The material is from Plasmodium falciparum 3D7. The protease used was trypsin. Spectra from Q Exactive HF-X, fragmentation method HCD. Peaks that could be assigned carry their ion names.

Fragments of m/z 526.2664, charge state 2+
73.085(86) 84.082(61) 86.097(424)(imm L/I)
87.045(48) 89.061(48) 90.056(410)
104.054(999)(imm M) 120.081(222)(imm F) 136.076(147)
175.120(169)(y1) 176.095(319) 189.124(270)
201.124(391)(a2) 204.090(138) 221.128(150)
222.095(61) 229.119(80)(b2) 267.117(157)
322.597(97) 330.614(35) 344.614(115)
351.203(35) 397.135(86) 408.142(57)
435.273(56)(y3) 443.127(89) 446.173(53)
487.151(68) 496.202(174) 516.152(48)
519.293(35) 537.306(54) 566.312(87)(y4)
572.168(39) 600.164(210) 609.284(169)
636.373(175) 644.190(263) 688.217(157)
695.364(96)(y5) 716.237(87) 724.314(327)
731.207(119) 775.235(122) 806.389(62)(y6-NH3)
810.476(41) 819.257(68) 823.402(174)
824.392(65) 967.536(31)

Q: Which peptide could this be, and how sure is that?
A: DLQEMFLR
Probability: 0.99